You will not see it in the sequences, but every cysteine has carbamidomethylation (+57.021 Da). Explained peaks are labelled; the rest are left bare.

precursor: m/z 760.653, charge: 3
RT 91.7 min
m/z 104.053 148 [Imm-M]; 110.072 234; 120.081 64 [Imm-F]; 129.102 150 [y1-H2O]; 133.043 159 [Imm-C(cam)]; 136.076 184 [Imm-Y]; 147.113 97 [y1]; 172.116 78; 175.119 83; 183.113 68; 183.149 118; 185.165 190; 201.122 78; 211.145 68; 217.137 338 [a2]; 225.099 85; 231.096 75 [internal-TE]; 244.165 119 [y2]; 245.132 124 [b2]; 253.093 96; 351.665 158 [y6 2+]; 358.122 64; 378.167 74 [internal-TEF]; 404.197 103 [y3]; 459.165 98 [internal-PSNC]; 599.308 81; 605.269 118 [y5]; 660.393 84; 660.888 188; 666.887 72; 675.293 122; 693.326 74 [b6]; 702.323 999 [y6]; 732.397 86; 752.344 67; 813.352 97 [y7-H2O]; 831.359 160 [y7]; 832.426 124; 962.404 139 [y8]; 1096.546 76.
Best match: MITEFAYGTGSCMEPSNCPK (probable)
Chemical formula: C95H146N24O33S4
Calculated mass: 2278.9367 Da
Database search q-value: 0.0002
Measured neutral mass: 2278.937 Da

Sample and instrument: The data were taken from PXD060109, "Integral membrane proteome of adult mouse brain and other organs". The sample under study is from Mus musculus. Sample conditions: genotype: wild type; material: intestine; extract: integral membrane fraction (carbonate-extracted); time: adult. Digest: trypsin.